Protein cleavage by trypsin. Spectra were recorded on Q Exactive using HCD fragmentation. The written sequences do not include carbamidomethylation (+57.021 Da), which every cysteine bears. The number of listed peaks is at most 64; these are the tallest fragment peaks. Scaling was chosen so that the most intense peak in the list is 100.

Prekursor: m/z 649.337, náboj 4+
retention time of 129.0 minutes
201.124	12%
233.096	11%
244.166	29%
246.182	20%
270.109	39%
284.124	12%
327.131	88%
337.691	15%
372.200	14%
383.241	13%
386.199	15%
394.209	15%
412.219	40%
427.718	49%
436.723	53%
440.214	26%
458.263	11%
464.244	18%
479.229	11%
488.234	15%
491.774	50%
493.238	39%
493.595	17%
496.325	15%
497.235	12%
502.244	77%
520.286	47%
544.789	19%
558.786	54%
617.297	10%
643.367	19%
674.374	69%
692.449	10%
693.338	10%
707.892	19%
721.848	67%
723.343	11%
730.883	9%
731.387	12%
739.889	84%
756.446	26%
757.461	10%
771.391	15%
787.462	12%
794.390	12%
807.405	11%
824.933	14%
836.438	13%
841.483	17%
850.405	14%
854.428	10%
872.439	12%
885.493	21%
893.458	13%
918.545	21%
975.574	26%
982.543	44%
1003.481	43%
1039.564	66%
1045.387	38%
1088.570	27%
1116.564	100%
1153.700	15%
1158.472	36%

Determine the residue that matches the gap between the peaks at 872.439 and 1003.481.
Gap 131.042: methionine (M), residue mass 131.040.

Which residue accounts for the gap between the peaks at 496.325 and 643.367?
The spacing comes out at 147.042. That corresponds to methionine (M) with oxidation, residue mass 147.035.

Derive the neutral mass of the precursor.
Evaluating 4 × (m/z − 1.00728) gives 2593.319 Da.

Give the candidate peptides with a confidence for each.
YGGRHTVTMIPGDGIGPELM[+15.9949]LHVK
Match probability: 99%
Other possibilities: nothing close

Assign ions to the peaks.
{"201.124": "int. TV", "233.096": "int. TM", "246.182": "y2", "270.109": "int. PGD", "284.124": "int. GPE", "327.131": "int. PGDG", "383.241": "y3", "386.199": "b7++", "427.718": "b8-H2O++", "436.723": "b8++", "440.214": "int. PGDGI", "491.774": "y8++", "493.238": "b9-H2O++", "493.595": "y14+++", "496.325": "y4", "497.235": "int. PGDGIG", "502.244": "b9++", "520.286": "y9++", "558.786": "b10++", "643.367": "y5", "692.449": "y6-CH4SO", "693.338": "b13++", "707.892": "y14-CH4SO++", "721.848": "b14++", "730.883": "y14-H2O++", "731.387": "y14-H2O++ 13C", "739.889": "y14++", "756.446": "y6", "771.391": "b7", "854.428": "b8-H2O", "872.439": "b8", "885.493": "y7", "918.545": "y8-CH4SO", "982.543": "y8", "1003.481": "b9", "1039.564": "y9", "1088.570": "a10", "1116.564": "b10"}

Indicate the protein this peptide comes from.
Isocitrate dehydrogenase [NAD] subunit gamma 1, mitochondrial (Idh3g, P70404), residues 51 to 74.

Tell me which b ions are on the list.
b7, b8, b9, b10, b13 and b14.

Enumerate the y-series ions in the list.
y2, y3, y4, y5, y6, y7, y8, y9 and y14.